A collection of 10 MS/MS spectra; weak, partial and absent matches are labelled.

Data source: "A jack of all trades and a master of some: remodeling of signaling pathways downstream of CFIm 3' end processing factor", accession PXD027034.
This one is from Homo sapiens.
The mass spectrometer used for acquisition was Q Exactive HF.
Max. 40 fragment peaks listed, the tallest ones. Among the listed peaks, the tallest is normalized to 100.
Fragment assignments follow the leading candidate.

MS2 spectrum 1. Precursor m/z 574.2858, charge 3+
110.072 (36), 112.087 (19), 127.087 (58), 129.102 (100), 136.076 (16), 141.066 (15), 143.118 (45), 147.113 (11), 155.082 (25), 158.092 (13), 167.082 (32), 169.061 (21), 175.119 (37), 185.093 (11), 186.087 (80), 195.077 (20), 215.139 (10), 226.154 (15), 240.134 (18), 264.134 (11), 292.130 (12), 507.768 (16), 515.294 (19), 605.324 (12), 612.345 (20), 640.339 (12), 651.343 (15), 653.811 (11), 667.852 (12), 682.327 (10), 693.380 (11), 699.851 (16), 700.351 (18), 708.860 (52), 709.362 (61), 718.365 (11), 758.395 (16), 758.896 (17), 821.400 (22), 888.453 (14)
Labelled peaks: -
Ranked matches: none found

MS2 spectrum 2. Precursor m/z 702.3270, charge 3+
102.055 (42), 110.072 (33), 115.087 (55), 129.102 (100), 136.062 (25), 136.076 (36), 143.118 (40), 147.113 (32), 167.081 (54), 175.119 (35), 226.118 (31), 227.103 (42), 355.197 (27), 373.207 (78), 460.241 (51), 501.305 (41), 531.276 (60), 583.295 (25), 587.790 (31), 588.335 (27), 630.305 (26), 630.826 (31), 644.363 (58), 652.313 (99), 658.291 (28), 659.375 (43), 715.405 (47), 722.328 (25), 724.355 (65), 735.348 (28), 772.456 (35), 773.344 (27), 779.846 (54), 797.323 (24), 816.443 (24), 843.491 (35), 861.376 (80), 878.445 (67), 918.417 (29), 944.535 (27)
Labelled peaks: -
Ranked matches: not identified

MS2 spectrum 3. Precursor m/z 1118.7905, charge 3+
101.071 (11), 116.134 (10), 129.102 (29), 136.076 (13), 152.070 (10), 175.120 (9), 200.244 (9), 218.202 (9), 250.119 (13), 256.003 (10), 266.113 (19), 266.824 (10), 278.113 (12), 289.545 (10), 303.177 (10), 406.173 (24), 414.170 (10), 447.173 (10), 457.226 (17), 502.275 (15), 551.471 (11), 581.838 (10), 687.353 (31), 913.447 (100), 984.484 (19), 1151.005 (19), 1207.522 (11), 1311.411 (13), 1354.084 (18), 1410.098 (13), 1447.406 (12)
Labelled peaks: -
Ranked matches: no reliable match

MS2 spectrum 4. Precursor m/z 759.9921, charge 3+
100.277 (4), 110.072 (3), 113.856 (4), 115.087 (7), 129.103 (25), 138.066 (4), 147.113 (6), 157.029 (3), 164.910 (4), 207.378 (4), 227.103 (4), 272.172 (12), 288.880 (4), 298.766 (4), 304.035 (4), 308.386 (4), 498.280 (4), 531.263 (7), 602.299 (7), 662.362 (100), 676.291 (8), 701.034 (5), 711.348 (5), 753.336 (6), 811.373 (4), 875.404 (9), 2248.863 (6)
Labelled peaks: -
Ranked matches: no reliable match

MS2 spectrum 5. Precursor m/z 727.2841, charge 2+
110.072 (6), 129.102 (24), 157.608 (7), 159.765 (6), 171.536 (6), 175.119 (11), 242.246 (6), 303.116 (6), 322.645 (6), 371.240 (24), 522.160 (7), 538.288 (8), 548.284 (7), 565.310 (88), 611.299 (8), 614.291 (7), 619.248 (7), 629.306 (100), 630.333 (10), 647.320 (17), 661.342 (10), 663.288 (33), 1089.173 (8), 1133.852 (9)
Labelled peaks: -
Ranked matches: no reliable match

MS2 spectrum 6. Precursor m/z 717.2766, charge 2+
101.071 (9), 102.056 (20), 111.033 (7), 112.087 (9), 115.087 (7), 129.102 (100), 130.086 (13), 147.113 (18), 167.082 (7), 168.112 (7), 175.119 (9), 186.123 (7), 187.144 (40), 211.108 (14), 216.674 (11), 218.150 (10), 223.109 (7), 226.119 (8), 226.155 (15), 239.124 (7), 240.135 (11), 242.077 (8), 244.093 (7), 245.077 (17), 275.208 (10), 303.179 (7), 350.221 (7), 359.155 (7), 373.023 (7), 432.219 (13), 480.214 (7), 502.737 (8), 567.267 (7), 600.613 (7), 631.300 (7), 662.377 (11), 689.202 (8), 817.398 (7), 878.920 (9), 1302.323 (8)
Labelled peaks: -
Ranked matches: no reliable match

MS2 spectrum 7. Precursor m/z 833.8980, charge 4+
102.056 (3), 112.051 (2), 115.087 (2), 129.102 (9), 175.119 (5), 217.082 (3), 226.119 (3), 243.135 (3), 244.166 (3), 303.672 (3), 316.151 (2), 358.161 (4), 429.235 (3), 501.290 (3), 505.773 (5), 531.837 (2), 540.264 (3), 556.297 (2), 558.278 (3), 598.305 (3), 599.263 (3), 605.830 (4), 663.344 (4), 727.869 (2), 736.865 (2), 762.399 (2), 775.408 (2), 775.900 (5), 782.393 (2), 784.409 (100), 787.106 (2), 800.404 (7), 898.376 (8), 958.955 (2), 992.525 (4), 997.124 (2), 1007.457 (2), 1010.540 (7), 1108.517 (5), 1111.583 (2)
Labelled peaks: -
Ranked matches: none found

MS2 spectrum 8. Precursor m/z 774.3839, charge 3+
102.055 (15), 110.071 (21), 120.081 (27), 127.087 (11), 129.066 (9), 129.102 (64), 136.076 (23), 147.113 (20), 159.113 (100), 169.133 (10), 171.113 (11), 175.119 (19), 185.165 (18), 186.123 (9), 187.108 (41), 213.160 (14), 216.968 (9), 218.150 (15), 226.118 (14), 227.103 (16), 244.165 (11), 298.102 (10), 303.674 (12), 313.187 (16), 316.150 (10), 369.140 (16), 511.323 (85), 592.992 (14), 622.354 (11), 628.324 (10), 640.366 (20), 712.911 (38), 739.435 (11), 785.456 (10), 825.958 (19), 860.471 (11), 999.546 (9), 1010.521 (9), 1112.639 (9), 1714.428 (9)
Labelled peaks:
m/z 147.113: y1 +K
m/z 218.150: y2 +A
m/z 159.113: y3(2+) +V
m/z 511.323: y5 +PP
m/z 640.366: y6 +E
m/z 739.435: y7 +V
m/z 999.546: y9 +M[+15.9949]L
m/z 1112.639: y10 +I
m/z 712.911: y13(2+) +PSK
m/z 825.958: y15(2+) +PE
m/z 187.108: b2 +SV
m/z 316.150: b3 +E
m/z 129.102: y1-H2O
m/z 622.354: y6-H2O
m/z 860.471: y16-H3PO4(2+)
m/z 171.113: VA internal
m/z 185.165: LV-CO internal
m/z 213.160: LV internal
m/z 227.103: PE internal
m/z 313.187: PSK internal
m/z 102.055: Imm-E
Ranked matches: {"SVESTS[+79.9663]PEPSKIM[+15.9949]LVEPPVAK": 0.95}
Elemental formula: C98H166N23O37PS | Taxon: Homo sapiens

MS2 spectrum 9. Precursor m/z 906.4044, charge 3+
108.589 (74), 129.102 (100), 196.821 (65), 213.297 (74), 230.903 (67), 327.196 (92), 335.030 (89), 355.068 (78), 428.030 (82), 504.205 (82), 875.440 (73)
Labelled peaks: -
Ranked matches: unidentified

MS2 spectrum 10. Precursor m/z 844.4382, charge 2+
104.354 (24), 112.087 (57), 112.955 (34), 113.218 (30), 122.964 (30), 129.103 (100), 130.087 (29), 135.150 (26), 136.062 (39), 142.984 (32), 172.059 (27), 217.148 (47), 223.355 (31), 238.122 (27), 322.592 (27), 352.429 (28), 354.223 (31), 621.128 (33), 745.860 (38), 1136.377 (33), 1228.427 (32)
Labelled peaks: -
Ranked matches: unknown